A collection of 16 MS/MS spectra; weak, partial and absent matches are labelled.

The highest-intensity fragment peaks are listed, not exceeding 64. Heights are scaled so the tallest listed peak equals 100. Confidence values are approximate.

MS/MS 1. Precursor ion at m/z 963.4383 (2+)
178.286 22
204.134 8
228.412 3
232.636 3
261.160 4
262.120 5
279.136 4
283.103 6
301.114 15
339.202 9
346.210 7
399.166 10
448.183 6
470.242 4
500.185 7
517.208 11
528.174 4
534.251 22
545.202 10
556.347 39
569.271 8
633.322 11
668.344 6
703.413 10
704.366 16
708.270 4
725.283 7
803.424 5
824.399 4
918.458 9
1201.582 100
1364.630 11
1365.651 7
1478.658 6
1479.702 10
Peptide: N(deam)GQFNYPWDVAVNSEGK
Assignment confidence: 0.90
Other contenders: NGQ(deam)FNYPWDVAVNSEGK, 0.10
Positional isomers that this scan does not fully resolve.
PTMs: deamidation on N1
Bond coverage: 10 of 16
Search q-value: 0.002
From protein: E3 ubiquitin-protein ligase TRIM71 (Trim71, Q1PSW8)
Peaks accounted for for the first candidate:
- y2+, 204.134
- internal FN, 262.120
- b3-H2O+, 283.103
- b3+, 301.114
- internal PWD, 399.166
- b4+, 448.183
- y5+, 534.251
- b5-NH3+, 545.202
- internal PWDVA, 569.271
- y6+, 633.322
- internal PWDVAV, 668.344
- y7+, 704.366
- b6-NH3+, 708.270
- b6+, 725.283
- y8+, 803.424
- y9+, 918.458
- y11+, 1201.582
- y12+, 1364.630

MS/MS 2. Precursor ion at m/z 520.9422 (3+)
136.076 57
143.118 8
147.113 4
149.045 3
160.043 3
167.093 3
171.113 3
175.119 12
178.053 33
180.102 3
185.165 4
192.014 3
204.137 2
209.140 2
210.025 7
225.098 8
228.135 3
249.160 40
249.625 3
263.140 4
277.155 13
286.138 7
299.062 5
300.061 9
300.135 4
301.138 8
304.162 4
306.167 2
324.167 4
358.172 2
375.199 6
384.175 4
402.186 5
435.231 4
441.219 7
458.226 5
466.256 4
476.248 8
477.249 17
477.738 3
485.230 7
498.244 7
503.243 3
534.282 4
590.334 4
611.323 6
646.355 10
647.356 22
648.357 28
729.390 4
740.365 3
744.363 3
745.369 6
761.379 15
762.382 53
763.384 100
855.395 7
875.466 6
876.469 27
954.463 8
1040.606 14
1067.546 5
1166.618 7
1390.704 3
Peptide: GISHVIVDEIH(cam)ER
Assignment confidence: 0.40
Peaks accounted for:
- a2+, 143.118
- b2+, 171.113
- y1+, 175.119
- y3++, 249.625
- y2+, 304.162
- y4++, 306.167
- y10+++, 435.231
- y7++, 477.738
- y3+, 498.244
- y8++, 534.282
- y4+, 611.323
- y5+, 740.365
- y6+, 855.395
- y7+, 954.463
- y8+, 1067.546
- y9+, 1166.618
- y11+, 1390.704

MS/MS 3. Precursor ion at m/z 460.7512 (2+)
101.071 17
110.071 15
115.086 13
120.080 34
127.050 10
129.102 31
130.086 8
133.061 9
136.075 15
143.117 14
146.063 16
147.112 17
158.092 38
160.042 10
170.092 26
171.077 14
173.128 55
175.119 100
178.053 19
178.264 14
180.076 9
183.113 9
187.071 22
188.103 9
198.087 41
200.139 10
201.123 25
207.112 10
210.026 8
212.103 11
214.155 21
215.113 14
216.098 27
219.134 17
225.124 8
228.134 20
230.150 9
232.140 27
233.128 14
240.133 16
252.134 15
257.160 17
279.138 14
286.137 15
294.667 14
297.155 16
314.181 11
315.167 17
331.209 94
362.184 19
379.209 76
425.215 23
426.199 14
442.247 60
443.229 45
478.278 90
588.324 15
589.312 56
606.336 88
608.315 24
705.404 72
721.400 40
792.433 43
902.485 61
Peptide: QSVQVFGR
Assignment confidence: 0.99
PTMs: none
Bond coverage: 7 of 7
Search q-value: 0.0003
From protein: Small ribosomal subunit protein uS9 (Rps16, P14131)
Specificity: one end was not made by the enzyme
Peaks accounted for:
- a1+, 101.071
- immonium F, 120.080
- y1-NH3+, 158.092
- y1+, 175.119
- a2+, 188.103
- b2-H2O+, 198.087
- internal VQ-CO, 200.139
- y2-NH3+, 215.113
- b2+, 216.098
- internal VQ, 228.134
- y2+, 232.140
- b3-H2O+, 297.155
- b3+, 315.167
- y3-NH3+, 362.184
- y3+, 379.209
- b4-H2O+, 425.215
- b4-NH3+, 426.199
- b4+, 443.229
- y4+, 478.278
- y5-NH3+, 589.312
- y5+, 606.336
- y6+, 705.404
- y7+, 792.433

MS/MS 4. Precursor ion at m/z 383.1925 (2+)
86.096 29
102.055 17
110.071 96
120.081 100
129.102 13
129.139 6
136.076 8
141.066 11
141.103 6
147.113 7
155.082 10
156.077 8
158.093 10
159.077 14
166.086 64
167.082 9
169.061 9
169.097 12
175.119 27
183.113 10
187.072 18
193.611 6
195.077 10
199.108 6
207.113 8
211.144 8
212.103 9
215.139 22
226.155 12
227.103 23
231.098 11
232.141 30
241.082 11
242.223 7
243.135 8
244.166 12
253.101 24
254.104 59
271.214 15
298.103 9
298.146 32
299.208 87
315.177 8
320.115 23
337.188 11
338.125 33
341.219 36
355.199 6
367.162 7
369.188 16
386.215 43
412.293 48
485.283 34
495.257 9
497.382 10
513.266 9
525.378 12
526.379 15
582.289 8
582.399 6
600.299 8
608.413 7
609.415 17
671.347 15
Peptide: unknown

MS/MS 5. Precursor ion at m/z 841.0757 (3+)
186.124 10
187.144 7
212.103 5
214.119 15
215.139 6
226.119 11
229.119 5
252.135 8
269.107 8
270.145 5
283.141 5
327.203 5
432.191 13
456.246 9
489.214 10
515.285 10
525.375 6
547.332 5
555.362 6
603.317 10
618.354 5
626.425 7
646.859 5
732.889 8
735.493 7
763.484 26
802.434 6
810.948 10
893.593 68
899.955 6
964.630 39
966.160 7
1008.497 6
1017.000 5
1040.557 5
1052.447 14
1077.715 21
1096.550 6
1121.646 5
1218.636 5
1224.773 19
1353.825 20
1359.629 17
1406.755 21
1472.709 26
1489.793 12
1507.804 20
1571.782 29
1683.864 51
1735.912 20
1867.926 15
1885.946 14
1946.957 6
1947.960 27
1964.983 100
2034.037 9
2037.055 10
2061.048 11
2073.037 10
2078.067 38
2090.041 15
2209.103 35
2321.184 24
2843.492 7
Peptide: MHEQQFNHPPLLVLNSFGPQGM
Assignment confidence: 0.90
PTMs: none
Bond coverage: 10 of 21
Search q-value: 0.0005
From protein: Suppressor of SWI4 1 homolog (Ppan, Q91YU8)
Specificity: one end was not made by the enzyme
Peaks accounted for:
- b2+, 269.107
- y4+, 432.191
- y5+, 489.214
- b15++, 899.955
- b17-NH3++, 1008.497
- b17++, 1017.000
- b8+, 1052.447
- b11+, 1359.629
- b12+, 1472.709
- b13+, 1571.782
- y17+, 1867.926
- b16+, 1885.946
- b18-NH3+, 2073.037
- b18+, 2090.041

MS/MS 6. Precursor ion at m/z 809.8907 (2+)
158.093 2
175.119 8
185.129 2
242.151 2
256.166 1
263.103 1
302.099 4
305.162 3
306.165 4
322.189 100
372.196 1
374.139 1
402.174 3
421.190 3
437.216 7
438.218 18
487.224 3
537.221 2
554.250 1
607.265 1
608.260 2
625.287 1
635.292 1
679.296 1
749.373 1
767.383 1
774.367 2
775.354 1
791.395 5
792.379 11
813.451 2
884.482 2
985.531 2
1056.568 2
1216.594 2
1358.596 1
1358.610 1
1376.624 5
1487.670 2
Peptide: LQC(cam)C(cam)ATATHTDVLK at M+1
Assignment confidence: 0.90
PTMs: carbamidomethylation on C3 and carbamidomethylation on C4
Bond coverage: 7 of 13
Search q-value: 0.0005
From protein: Nucleolar protein 6 (Nol6, Q8R5K4)
Peaks accounted for:
- b2+, 242.151
- b3+, 402.174
- y7+, 813.451
- y8+, 884.482
- y9+, 985.531
- y10+, 1056.568
- y11+, 1216.594
- b12+, 1358.596
- y12-H2O+, 1358.610
- y12+, 1376.624
- y13-NH3+, 1487.670

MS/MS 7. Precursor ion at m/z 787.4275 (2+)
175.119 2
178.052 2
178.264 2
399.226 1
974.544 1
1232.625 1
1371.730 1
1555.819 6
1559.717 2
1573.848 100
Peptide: (cam)-KREELSNVLAAMR
Assignment confidence: 0.35
Peaks accounted for:
- y1+, 175.119
- y9+, 974.544
- y11+, 1232.625
- y12-NH3+, 1371.730
- parent+, 1573.848

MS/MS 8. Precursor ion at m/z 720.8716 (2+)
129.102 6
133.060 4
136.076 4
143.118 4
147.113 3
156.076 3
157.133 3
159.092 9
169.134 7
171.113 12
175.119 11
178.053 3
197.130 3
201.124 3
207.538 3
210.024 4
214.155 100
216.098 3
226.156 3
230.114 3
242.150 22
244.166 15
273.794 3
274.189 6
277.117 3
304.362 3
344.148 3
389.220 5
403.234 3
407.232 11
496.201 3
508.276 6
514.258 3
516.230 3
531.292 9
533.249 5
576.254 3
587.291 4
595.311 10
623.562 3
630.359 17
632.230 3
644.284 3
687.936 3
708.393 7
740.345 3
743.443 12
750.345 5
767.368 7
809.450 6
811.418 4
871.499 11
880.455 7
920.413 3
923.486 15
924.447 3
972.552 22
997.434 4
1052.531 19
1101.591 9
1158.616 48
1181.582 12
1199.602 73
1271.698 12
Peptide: (cam)-AIFENTLSTYPK
Assignment confidence: 0.60
Peaks accounted for:
- y1-H2O+, 129.102
- immonium Y, 136.076
- y1+, 147.113
- internal LS, 201.124
- a2+, 214.155
- internal NT, 216.098
- y2-H2O+, 226.156
- b2+, 242.150
- y2+, 244.166
- internal FE, 277.117
- b3+, 389.220
- y3+, 407.232
- y4+, 508.276
- y5+, 595.311
- y6+, 708.393
- y7+, 809.450
- y8+, 923.486
- y9+, 1052.531
- y10-H2O+, 1181.582
- y10+, 1199.602

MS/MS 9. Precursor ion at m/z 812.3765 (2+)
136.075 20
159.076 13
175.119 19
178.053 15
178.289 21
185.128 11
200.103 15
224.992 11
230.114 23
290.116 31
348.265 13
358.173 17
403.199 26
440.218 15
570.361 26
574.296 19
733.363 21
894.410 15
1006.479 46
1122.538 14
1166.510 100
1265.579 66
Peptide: SAAQVC(cam)LC(cam)MGQLER at M+1
Assignment confidence: 0.99
PTMs: carbamidomethylation on C6 and carbamidomethylation on C8
Bond coverage: 7 of 13
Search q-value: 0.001
From protein: Bromodomain adjacent to zinc finger domain protein 2A (Baz2a, Q91YE5)
Peaks accounted for:
- b2+, 159.076
- y1+, 175.119
- internal AQ, 200.103
- b3+, 230.114
- b4+, 358.173
- b5-NH3+, 440.218
- y6+, 733.363
- y8+, 1006.479
- y9+, 1166.510
- y10+, 1265.579

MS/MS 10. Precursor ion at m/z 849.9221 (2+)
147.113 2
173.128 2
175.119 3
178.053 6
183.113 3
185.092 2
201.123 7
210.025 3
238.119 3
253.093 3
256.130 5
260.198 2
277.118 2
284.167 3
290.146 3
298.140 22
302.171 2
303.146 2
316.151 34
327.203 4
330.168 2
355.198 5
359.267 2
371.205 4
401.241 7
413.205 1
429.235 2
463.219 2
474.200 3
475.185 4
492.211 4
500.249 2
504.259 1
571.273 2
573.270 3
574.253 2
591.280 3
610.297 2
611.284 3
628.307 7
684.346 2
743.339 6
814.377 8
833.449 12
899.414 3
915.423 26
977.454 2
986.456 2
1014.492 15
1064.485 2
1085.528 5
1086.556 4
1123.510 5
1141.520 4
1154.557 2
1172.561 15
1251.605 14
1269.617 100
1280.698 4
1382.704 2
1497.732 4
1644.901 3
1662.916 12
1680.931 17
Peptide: VTDLPSAVTADQESHK at M+1
Assignment confidence: 0.99
PTMs: none
Bond coverage: 14 of 15
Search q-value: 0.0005
From protein: Protein ELYS (Ahctf1, Q8CJF7)
Peaks accounted for:
- y1+, 147.113
- a2+, 173.128
- b2-H2O+, 183.113
- internal PS, 185.092
- b2+, 201.123
- internal PSA-H2O, 238.119
- internal PSA, 256.130
- y2+, 284.167
- b3-H2O+, 298.140
- b3+, 316.151
- internal TDL, 330.168
- internal PSAV, 355.198
- y3+, 371.205
- a4+, 401.241
- internal DLPS, 413.205
- b4+, 429.235
- y4+, 500.249
- y5-H2O+, 610.297
- y5-NH3+, 611.284
- y5+, 628.307
- b7+, 684.346
- y6+, 743.339
- y7+, 814.377
- y8+, 915.423
- y9+, 1014.492
- y10+, 1085.528
- y11-H2O+, 1154.557
- y11+, 1172.561
- y12-H2O+, 1251.605
- y12+, 1269.617
- y13+, 1382.704
- y14+, 1497.732

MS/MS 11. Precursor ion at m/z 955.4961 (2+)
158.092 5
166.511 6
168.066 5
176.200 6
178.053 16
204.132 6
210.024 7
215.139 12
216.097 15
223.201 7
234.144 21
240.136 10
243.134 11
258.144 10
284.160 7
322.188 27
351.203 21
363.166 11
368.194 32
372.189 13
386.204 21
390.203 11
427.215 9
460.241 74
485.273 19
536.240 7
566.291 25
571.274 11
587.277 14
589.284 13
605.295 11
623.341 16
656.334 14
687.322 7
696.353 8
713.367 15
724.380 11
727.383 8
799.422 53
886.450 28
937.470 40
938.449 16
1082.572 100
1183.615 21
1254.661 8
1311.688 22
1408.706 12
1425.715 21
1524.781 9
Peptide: (cam)-LSQVNGATPVSPIEPESK
Assignment confidence: 0.70
Peaks accounted for:
- internal IE-CO, 215.139
- internal SQ, 216.097
- y2+, 234.144
- b2-H2O+, 240.136
- internal IE, 243.134
- b2+, 258.144
- internal PVS, 284.160
- b3-H2O+, 368.194
- b3+, 386.204
- y4+, 460.241
- b4+, 485.273
- y5-H2O+, 571.274
- y5+, 589.284
- internal PVSPIE, 623.341
- b6+, 656.334
- y14++, 713.367
- b7+, 727.383
- y7+, 799.422
- y8+, 886.450
- y10+, 1082.572
- y11+, 1183.615
- y12+, 1254.661
- y13+, 1311.688
- y14-NH3+, 1408.706
- y14+, 1425.715
- y15+, 1524.781

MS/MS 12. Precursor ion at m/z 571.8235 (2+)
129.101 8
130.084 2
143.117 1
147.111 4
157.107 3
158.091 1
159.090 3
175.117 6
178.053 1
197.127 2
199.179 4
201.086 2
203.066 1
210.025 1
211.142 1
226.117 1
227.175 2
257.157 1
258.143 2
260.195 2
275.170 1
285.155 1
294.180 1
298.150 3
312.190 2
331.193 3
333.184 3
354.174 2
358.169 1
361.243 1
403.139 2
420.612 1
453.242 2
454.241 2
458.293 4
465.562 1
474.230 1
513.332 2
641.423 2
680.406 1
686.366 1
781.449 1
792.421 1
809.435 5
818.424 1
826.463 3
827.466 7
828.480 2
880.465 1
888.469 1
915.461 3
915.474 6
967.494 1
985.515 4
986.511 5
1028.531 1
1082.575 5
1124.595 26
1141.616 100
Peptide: RPAELLEASR at M+1
Assignment confidence: 0.90
PTMs: none
Bond coverage: 7 of 9
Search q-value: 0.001
From protein: Ribosomal oxygenase 1 (Riox1, Q9JJF3)
Peaks accounted for:
- y1-H2O+, 157.107
- y1-NH3+, 158.091
- y1+, 175.117
- y3+, 333.184
- b4+, 454.241
- b6+, 680.406
- a7+, 781.449
- b7-NH3+, 792.421
- b7+, 809.435
- b8+, 880.465
- y8+, 888.469
- b9+, 967.494
- y9+, 985.515
- y9+ iso1, 986.511
- parent+, 1141.616

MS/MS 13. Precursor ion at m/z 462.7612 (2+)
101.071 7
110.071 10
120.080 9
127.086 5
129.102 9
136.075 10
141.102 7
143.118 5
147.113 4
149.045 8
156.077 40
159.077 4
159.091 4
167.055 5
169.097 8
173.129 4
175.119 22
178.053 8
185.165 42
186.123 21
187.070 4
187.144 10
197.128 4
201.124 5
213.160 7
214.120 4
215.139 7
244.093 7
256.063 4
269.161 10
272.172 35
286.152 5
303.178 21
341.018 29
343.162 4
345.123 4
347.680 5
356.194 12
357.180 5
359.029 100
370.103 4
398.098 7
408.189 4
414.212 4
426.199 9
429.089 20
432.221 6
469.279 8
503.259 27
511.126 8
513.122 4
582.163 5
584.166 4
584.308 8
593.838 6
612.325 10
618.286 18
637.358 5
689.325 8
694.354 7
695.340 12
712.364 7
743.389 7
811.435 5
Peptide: IVQDLSLH
Assignment confidence: 0.99
PTMs: none
Bond coverage: 7 of 7
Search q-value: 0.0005
From protein: Replication factor C subunit 1 (Rfc1, P35601)
Specificity: one end was not made by the enzyme
Peaks accounted for:
- immonium Q, 101.071
- immonium H, 110.071
- y1+, 156.077
- a2+, 185.165
- b2+, 213.160
- y2+, 269.161
- internal VQD, 343.162
- y6-H2O++, 347.680
- y3+, 356.194
- internal QDL, 357.180
- y4+, 469.279
- y5+, 584.308
- y6-H2O+, 694.354
- y6-NH3+, 695.340
- y6+, 712.364
- y7+, 811.435

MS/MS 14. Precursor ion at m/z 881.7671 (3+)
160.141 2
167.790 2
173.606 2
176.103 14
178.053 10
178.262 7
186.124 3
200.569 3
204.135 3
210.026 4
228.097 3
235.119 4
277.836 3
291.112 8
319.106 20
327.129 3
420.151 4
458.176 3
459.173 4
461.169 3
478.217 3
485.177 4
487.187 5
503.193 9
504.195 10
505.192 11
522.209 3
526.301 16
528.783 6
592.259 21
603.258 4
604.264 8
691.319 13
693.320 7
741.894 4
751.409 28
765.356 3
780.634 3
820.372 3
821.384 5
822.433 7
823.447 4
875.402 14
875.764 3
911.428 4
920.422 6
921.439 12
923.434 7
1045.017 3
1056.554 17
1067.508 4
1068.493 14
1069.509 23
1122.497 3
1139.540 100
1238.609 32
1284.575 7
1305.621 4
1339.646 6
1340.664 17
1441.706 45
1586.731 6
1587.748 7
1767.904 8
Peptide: PNDDTFGKPSTPTEVPHAPGAPPQGK at M+1
Assignment confidence: 0.90
PTMs: none
Bond coverage: 7 of 25
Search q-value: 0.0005
Peaks accounted for:
- y2-H2O+, 186.124
- y2+, 204.135
- b3+, 327.129
- b9-NH3++, 478.217
- y5+, 526.301
- y11++, 528.783
- y15++, 741.894
- y8+, 751.409
- b8+, 875.402
- parent-NH3+++, 875.764
- y11+, 1056.554
- b15+, 1586.731
- y18+, 1767.904

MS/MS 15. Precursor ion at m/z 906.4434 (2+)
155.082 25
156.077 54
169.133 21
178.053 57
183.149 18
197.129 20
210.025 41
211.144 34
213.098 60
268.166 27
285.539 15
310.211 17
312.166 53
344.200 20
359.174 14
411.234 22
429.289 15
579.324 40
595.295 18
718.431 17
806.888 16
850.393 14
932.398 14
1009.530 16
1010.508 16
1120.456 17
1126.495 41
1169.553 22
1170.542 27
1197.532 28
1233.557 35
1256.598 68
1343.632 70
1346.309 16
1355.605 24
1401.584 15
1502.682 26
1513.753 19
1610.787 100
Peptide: LPVFGTAGC(cam)SENPAVVGH
Assignment confidence: 0.99
PTMs: carbamidomethylation on C9
Bond coverage: 10 of 17
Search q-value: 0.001
From protein: Preferentially expressed antigen in melanoma-like protein 1 (Pramel1, Q99MW3)
Specificity: one end was not made by the enzyme
Peaks accounted for:
- y1+, 156.077
- a2+, 183.149
- b2+, 211.144
- y2+, 213.098
- internal PAV, 268.166
- b3+, 310.211
- y3+, 312.166
- y4+, 411.234
- y6+, 579.324
- y11+, 1126.495
- y12+, 1197.532
- b12+, 1233.557
- y14+, 1355.605
- y15+, 1502.682

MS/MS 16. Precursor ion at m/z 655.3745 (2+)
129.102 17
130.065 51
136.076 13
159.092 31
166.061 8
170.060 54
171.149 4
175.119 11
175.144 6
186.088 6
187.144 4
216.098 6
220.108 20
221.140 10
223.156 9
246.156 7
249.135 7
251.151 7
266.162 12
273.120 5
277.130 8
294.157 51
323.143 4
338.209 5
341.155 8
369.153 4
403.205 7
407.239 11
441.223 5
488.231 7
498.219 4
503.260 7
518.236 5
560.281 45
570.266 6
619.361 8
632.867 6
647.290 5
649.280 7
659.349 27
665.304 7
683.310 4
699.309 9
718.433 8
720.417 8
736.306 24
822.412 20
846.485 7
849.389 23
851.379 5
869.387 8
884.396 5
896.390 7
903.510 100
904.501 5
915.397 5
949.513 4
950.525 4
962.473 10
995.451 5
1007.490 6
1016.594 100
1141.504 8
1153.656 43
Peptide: (cam)-VHIGQVIMSIR
Assignment confidence: 0.70
Other contenders: VH(cam)IGQVIMSIR, 0.15
Positional isomers that this scan does not fully resolve.
Peaks accounted for for the first candidate:
- a1+, 129.102
- y1+, 175.119
- a2+, 266.162
- b2+, 294.157
- b3+, 407.239
- b9-NH3++, 503.260
- y5+, 619.361
- y6+, 718.433
- y7+, 846.485
- y8+, 903.510
- y9+, 1016.594
- y10+, 1153.656

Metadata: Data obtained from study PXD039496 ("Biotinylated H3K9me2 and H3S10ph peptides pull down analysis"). Taxon: Mus musculus. Digest: trypsin. Note that the instrument was Orbitrap Fusion Lumos. Note that fragments of known charge are reported as if singly charged.